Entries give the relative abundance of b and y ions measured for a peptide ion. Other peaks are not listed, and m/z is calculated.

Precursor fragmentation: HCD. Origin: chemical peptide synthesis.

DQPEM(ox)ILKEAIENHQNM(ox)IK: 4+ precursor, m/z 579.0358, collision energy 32
147.11 10 y_1
244.09 39 b_2
260.20 3 y_2
393.70 7 y_6++
450.72 9 y_7++
490.92 5 y_12+++
515.24 4 y_8++
521.28 8 y_4
528.61 2 y_13+++
555.60 1 b_14+++
571.78 8 y_9++
607.30 10 y_10++
615.32 7 y_15+++
649.33 10 y_5
658.33 13 y_16+++
671.82 13 y_11++
690.68 100 y_17+++
735.87 14 y_12++
786.39 6 y_6
792.41 14 y_13++
848.96 8 y_14++
900.44 8 y_7
922.47 11 y_15++
987.00 6 y_16++
1029.48 8 y_8
1284.65 2 b_11
1342.64 2 y_11

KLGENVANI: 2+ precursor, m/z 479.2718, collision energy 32
132.10 53 y_1
246.14 36 y_2
428.25 10 b_4
542.29 74 b_5
641.36 100 b_6
712.40 48 b_7
826.44 26 b_8

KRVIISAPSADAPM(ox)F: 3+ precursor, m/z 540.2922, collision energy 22
166.09 34 y_1
313.12 7 y_2
384.76 10 b_7++
410.17 37 y_3
433.28 2 b_8++
476.80 2 b_9++
481.21 2 y_4
512.32 3 b_10++
569.83 15 b_11++
605.35 100 b_12++
653.88 9 b_13++
727.40 52 b_14++
768.51 9 b_7
851.36 3 y_8

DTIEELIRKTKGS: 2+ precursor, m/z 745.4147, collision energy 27
106.05 2 y_1
217.08 14 b_2
291.17 20 y_3
330.17 6 b_3
392.21 12 y_4
451.79 3 y_8++
459.21 8 b_4
516.31 8 y_9++
520.31 7 y_5
580.84 19 y_10++
588.25 12 b_5
600.34 7 b_10++
637.38 22 y_11++
664.38 100 b_11++
676.41 20 y_6
687.90 36 y_12++
692.89 30 b_12++
701.34 6 b_6
789.49 18 y_7
902.58 14 y_8
970.52 6 b_8
1031.62 17 y_9
1098.62 11 b_9
1160.66 17 y_10
1199.66 9 b_10

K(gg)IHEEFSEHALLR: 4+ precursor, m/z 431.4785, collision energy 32
175.12 30 y_1
288.20 22 y_2
305.20 36 y_5++
356.23 1 b_2
369.72 4 y_6++
376.19 2 b_5++
401.29 48 y_3
413.23 24 y_7++
456.56 61 y_11+++
472.32 100 y_4
486.77 24 y_8++
494.26 13 y_12+++
551.29 12 y_9++
609.38 31 y_5
615.81 22 y_10++
684.34 40 y_11++
738.43 8 y_6
740.88 5 y_12++
825.46 16 y_7
972.53 9 y_8
1101.57 9 y_9
1230.61 8 y_10

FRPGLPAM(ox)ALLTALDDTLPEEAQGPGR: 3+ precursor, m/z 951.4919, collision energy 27
175.12 1 y_1
304.18 5 b_2
329.19 3 y_3
386.21 10 y_4
443.73 1 b_8++
470.73 19 y_9++
479.25 5 b_9++
514.27 4 y_5
527.27 2 y_10++
535.79 6 b_10++
571.34 6 b_5
585.31 7 y_6
592.34 5 b_11++
642.86 6 b_12++
678.38 8 b_13++
714.35 5 y_7
734.92 6 b_14++
792.43 4 b_15++
843.40 3 y_8
849.95 4 b_16++
886.46 2 b_8
900.47 11 b_17++
940.45 100 y_9
957.01 5 b_18++
957.50 7 b_9
1053.53 9 y_10
1070.58 6 b_10
1154.58 5 y_11
1183.67 5 b_11
1269.61 6 y_12
1284.71 3 b_12
1355.75 3 b_13
1384.63 9 y_13
1468.83 1 b_14
1497.72 4 y_14
1568.76 1 y_15
1583.86 1 b_15
1669.80 2 y_16
1913.02 3 b_18

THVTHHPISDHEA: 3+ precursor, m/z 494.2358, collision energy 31
219.10 6 y_2
239.11 100 b_2
338.18 42 b_3
356.16 20 y_3
357.18 36 b_6++
384.68 62 y_7++
405.70 3 b_7++
439.23 12 b_4
453.21 22 y_8++
462.25 4 b_8++
471.18 3 y_4
521.74 12 y_9++
563.28 43 b_10++
572.26 17 y_10++
576.29 53 b_5
621.80 52 y_11++
631.80 22 b_11++
671.30 15 y_6
690.33 4 y_12++
696.33 4 b_12++
713.35 26 b_6
768.35 78 y_7
905.41 8 y_8
1125.54 5 b_10

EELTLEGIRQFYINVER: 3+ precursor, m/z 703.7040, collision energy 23
175.12 3 y_1
259.09 23 b_2
304.16 2 y_2
315.68 2 y_5++
372.18 8 b_3
397.21 5 y_6++
403.23 2 y_3
473.22 5 b_4
517.27 14 y_4
521.28 1 b_9++
534.78 3 y_8++
585.31 3 b_10++
586.31 4 b_5
612.83 24 y_9++
630.36 22 y_5
658.85 3 b_11++
669.37 6 y_10++
697.88 82 y_11++
715.35 2 b_6
740.38 3 b_12++
762.40 100 y_12++
793.42 22 y_6
818.94 71 y_13++
869.47 74 y_14++
926.01 53 y_15++
940.49 5 y_7
990.53 3 y_16++
1068.55 4 y_8

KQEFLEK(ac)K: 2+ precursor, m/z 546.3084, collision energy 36
147.11 24 y_1
257.16 13 b_2
317.22 100 y_2
386.20 6 b_3
446.26 28 y_3
473.26 12 b_7++
533.27 2 b_4
559.34 28 y_4
646.36 7 b_5
706.41 31 y_5
775.40 13 b_6
835.46 43 y_6
945.50 11 b_7
963.51 27 y_7